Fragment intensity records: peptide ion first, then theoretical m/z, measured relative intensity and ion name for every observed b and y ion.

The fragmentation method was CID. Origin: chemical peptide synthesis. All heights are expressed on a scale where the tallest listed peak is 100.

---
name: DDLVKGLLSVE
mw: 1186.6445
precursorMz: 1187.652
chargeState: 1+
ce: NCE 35
mz_array: [334.161, 344.145, 443.214, 447.245, 560.329, 571.309, 617.350, 628.330, 741.414, 745.445, 844.514, 854.498, 941.530, 957.598, 1040.599, 1072.625]
intensity_array: [1, 6, 14, 1, 1, 4, 2, 10, 37, 42, 8, 64, 29, 32, 100, 25]
ion: ["y3", "b3", "b4", "y4", "y5", "b5", "y6", "b6", "b7", "y7", "y8", "b8", "b9", "y9", "b10", "y10"]

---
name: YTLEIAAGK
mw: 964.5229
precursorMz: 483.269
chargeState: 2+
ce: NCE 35
mz_array: [147.113, 173.608, 204.134, 230.150, 265.118, 275.171, 346.208, 351.213, 378.202, 401.737, 459.293, 507.245, 588.335, 620.329, 691.366, 701.419, 762.403, 802.467, 819.425]
intensity_array: [1, 1, 3, 1, 33, 6, 10, 5, 1, 1, 13, 5, 24, 3, 3, 100, 2, 10, 1]
ion: ["y1", "y4++", "y2", "y5++", "b2", "y3", "y4", "y7++", "b3", "y8++", "y5", "b4", "y6", "b5", "b6", "y7", "b7", "y8", "b8"]

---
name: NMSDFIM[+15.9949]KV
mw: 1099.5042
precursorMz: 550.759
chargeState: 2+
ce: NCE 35
mz_array: [246.091, 246.181, 327.188, 333.123, 393.217, 428.218, 448.150, 492.220, 493.738, 506.301, 595.218, 653.369, 708.302, 768.396, 855.338, 855.428, 983.432, 986.469]
intensity_array: [29, 29, 1, 7, 13, 2, 9, 34, 13, 13, 4, 7, 7, 15, 100, 100, 5, 1]
ion: ["b2", "y2", "y5++", "b3", "y3", "y7++", "b4", "b8++", "y8++", "y4", "b5", "y5", "b6", "y6", "b7", "y7", "b8", "y8"]

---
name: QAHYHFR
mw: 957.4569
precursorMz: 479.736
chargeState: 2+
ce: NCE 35
mz_array: [175.119, 200.103, 319.146, 322.187, 337.162, 380.188, 415.706, 459.246, 500.225, 622.310, 637.284, 759.369, 784.353, 830.406]
intensity_array: [14, 2, 5, 15, 6, 100, 5, 23, 4, 22, 3, 30, 6, 4]
ion: ["y1", "b2", "b5++", "y2", "b3", "y5++", "y6++", "y3", "b4", "y4", "b5", "y5", "b6", "y6"]

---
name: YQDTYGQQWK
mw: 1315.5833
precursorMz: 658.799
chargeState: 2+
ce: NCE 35
mz_array: [292.129, 333.192, 405.201, 407.156, 461.251, 508.204, 513.238, 577.267, 589.309, 646.331, 671.267, 728.289, 809.394, 856.347, 910.442, 984.406, 1025.469, 1153.527, 1170.485]
intensity_array: [36, 9, 1, 16, 7, 9, 1, 6, 6, 42, 7, 2, 31, 4, 25, 5, 100, 3, 6]
ion: ["b2", "y2", "y6++", "b3", "y3", "b4", "y8++", "y9++", "y4", "y5", "b5", "b6", "y6", "b7", "y7", "b8", "y8", "y9", "b9"]

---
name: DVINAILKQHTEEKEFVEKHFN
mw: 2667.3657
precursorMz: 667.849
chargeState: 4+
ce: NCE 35
mz_array: [209.098, 215.103, 225.447, 258.470, 273.145, 280.129, 307.492, 328.187, 337.666, 350.507, 378.221, 387.201, 393.205, 417.188, 434.269, 436.219, 442.230, 460.735, 479.233, 497.932, 498.298, 513.267, 525.256, 540.630, 545.283, 558.602, 566.827, 583.644, 589.304, 601.288, 617.351, 626.351, 643.987, 653.825, 674.326, 681.681, 681.872, 718.346, 719.376, 739.435, 743.055, 746.394, 751.402, 768.870, 773.394, 781.069, 797.089, 810.441, 818.764, 837.400, 846.111, 851.787, 867.530, 874.963, 901.429, 920.462, 948.497, 965.476, 995.588, 998.031, 1022.018, 1049.505, 1062.552, 1078.560, 1114.079, 1126.600, 1132.647, 1171.100, 1177.600, 1277.177, 1306.643, 1362.738, 1435.685, 1491.780]
intensity_array: [1, 8, 1, 1, 1, 5, 1, 4, 1, 1, 1, 2, 1, 7, 1, 1, 3, 5, 1, 2, 2, 8, 6, 2, 10, 6, 6, 4, 7, 9, 8, 7, 13, 10, 7, 13, 13, 7, 37, 7, 45, 5, 8, 13, 10, 93, 7, 14, 100, 12, 8, 1, 5, 6, 7, 8, 3, 6, 3, 1, 4, 3, 3, 2, 2, 2, 1, 1, 1, 1, 1, 1, 1, 1]
ion: ["y3++", "b2", "y5+++", "y6+++", "y4++", "y2", "y7+++", "b3", "y5++", "y8+++", "b10+++", "y6++", "y9+++", "y3", "b8++", "y10+++", "b4", "y7++", "y11+++", "b13+++", "b9++", "b5", "y8++", "b14+++", "y4", "y13+++", "b10++", "b15+++", "y9++", "y14+++", "b11++", "b6", "y15+++", "y10++", "y5", "y16+++", "b12++", "y11++", "y17+++", "b7", "y18+++", "b13++", "b19+++", "y12++", "y6", "y19+++", "b20+++", "b14++", "y20+++", "y13++", "b21+++", "y21+++", "b8", "b15++", "y14++", "y7", "b16++", "y15++", "b9", "b17++", "y16++", "y8", "b18++", "y17++", "y18++", "b19++", "b10", "y19++", "y9", "y21++", "y10", "b12", "y11", "b13"]

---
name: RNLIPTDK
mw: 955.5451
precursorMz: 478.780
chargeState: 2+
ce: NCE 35
mz_array: [147.113, 249.163, 262.140, 271.151, 287.166, 348.214, 363.187, 384.235, 405.727, 460.240, 497.319, 573.324, 594.372, 686.408, 695.420, 800.451, 810.447]
intensity_array: [6, 1, 12, 1, 1, 1, 3, 8, 1, 61, 100, 2, 2, 1, 17, 3, 44]
ion: ["y1", "b4++", "y2", "b2", "y5++", "b6++", "y3", "b3", "b7++", "y4", "b4", "y5", "b5", "y6", "b6", "y7", "b7"]